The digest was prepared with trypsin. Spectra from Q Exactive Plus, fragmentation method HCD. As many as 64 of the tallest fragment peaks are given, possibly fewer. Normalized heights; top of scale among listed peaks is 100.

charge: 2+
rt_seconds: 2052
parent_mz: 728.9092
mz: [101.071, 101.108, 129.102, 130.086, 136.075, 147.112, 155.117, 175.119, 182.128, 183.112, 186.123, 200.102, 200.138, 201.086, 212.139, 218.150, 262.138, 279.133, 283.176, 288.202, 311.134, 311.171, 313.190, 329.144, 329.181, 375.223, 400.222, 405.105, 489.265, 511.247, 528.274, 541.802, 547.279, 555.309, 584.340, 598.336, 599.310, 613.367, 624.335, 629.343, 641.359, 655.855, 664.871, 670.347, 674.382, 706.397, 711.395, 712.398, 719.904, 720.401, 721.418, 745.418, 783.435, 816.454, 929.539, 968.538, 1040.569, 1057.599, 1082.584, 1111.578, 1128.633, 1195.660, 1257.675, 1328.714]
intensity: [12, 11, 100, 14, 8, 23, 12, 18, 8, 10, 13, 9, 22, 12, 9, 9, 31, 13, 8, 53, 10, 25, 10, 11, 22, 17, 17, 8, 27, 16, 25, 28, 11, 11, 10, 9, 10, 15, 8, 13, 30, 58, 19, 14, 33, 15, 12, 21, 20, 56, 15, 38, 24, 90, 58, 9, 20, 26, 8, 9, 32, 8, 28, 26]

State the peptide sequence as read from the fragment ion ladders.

The uncharged mass of the precursor at m/z 728.9092 (2+) is 1455.804 Da.

y fragments, read from the C-terminus, starting with one water and one proton (19.018):
y1 147.112: +128.094 = K
y2 262.138: +115.026 = D
y3 375.223: +113.085 = L/I
y4 489.265: +114.042 = N
y5 674.382: +185.117 = K(+57.02)
y6 745.418: +71.036 = A
y7 816.454: +71.036 = A
y8 929.539: +113.085 = L/I
y9 1057.599: +128.060 = Q
y10 1128.633: +71.034 = A
y11 1257.675: +129.042 = E
y12 1328.714: +71.039 = A
Step from the final y ion to the whole peptide (MH+): 128.10 = K

We read the b series from the N-terminus, starting from a proton (1.007):
b2 200.138: +199.131 = maybe A + K; order not shown
b3 329.181: +129.043 = E
b4 400.222: +71.041 = A
b5 528.274: +128.052 = Q
b6 641.359: +113.085 = L/I
b7 712.398: +71.039 = A
b8 783.435: +71.037 = A
b10 1082.584: +299.149 = maybe L/I + W; order not shown
Gap from the last b ion to MH+ - H2O: 356.22 = an unresolved gap

It matches KAEAQIAAK[+57.0215]NLDK, which is 1455.805 Da by calculation. The masses do not tell L from I, so that choice is not read from the ladders.

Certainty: 0.90
Peak assignments:
| m/z | ion |
|---|---|
| 101.071 | Imm-Q |
| 101.108 | a1 |
| 129.102 | y1-H2O |
| 130.086 | y1-NH3 |
| 147.112 | y1 |
| 182.128 | b2-H2O |
| 183.112 | b2-NH3 |
| 200.102 | internal AQ |
| 200.138 | b2 |
| 201.086 | internal AE |
| 262.138 | y2 |
| 311.134 | internal EAQ-H2O |
| 311.171 | b3-H2O |
| 329.144 | internal EAQ |
| 329.181 | b3 |
| 375.223 | y3 |
| 400.222 | b4 |
| 489.265 | y4 |
| 511.247 | b5-NH3 |
| 528.274 | b5 |
| 541.802 | b10++ |
| 598.336 | b11++ |
| 613.367 | a6 |
| 624.335 | b6-NH3 |
| 629.343 | y11++ |
| 641.359 | b6 |
| 655.855 | b12++ |
| 674.382 | y5 |
| 712.398 | b7 |
| 719.904 | precursor-H2O++ |
| 720.401 | precursor-NH3++ |
| 745.418 | y6 |
| 783.435 | b8 |
| 816.454 | y7 |
| 929.539 | y8 |
| 1040.569 | y9-NH3 |
| 1057.599 | y9 |
| 1082.584 | b10 |
| 1128.633 | y10 |
| 1257.675 | y11 |
| 1328.714 | y12 |